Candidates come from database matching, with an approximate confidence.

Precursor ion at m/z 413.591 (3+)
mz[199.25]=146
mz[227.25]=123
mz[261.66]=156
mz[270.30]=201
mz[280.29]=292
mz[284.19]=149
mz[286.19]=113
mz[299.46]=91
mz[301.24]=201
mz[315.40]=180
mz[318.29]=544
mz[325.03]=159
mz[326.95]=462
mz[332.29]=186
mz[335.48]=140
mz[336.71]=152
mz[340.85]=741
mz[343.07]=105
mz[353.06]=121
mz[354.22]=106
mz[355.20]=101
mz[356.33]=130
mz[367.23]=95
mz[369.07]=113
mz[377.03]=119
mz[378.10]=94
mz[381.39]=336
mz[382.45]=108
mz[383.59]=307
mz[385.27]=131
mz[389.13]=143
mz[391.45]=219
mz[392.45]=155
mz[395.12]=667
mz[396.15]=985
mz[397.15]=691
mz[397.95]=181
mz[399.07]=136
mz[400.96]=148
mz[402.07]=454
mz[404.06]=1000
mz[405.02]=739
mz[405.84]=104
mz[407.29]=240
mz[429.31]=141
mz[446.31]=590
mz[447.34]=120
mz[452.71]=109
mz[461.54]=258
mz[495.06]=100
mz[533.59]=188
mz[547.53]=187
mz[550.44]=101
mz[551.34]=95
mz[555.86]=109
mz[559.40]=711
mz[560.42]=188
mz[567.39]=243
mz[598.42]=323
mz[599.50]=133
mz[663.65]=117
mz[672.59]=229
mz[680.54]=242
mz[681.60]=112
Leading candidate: KKGGPVIIQGNK
Certainty: 90%
Intensity explained: 26%
Bonds covered: 5 of 11
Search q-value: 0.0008
Order taken from the database: K2-V6, G10-K12
Annotated peaks:
mz[199.25]=146 n/a
mz[227.25]=123 n/a
mz[261.66]=156 n/a
mz[270.30]=201 n/a
mz[280.29]=292 n/a
mz[284.19]=149 n/a
mz[286.19]=113 n/a
mz[299.46]=91 n/a
mz[301.24]=201 y3-NH3
mz[315.40]=180 n/a
mz[318.29]=544 y3
mz[325.03]=159 n/a
mz[326.95]=462 n/a
mz[332.29]=186 n/a
mz[335.48]=140 n/a
mz[336.71]=152 n/a
mz[340.85]=741 b7++
mz[343.07]=105 n/a
mz[353.06]=121 n/a
mz[354.22]=106 n/a
mz[355.20]=101 n/a
mz[356.33]=130 n/a
mz[367.23]=95 n/a
mz[369.07]=113 n/a
mz[377.03]=119 n/a
mz[378.10]=94 n/a
mz[381.39]=336 n/a
mz[382.45]=108 n/a
mz[383.59]=307 n/a
mz[385.27]=131 n/a
mz[389.13]=143 n/a
mz[391.45]=219 n/a
mz[392.45]=155 n/a
mz[395.12]=667 n/a
mz[396.15]=985 n/a
mz[397.15]=691 n/a
mz[397.95]=181 n/a
mz[399.07]=136 n/a
mz[400.96]=148 n/a
mz[402.07]=454 n/a
mz[404.06]=1000 n/a
mz[405.02]=739 n/a
mz[405.84]=104 n/a
mz[407.29]=240 n/a
mz[429.31]=141 y4-NH3
mz[446.31]=590 y4
mz[447.34]=120 y4 isotope
mz[452.71]=109 n/a
mz[461.54]=258 b9++
mz[495.06]=100 n/a
mz[533.59]=188 n/a
mz[547.53]=187 n/a
mz[550.44]=101 n/a
mz[551.34]=95 n/a
mz[555.86]=109 y11++
mz[559.40]=711 y5
mz[560.42]=188 y5 isotope
mz[567.39]=243 b6
mz[598.42]=323 n/a
mz[599.50]=133 n/a
mz[663.65]=117 n/a
mz[672.59]=229 n/a
mz[680.54]=242 b7
mz[681.60]=112 b7 isotope

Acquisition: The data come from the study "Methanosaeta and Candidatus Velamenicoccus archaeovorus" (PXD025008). Proteins were proteolysed with trypsin. These are CID spectra acquired on LTQ Orbitrap Velos. Fragment m/z values are accurate only to about 0.5.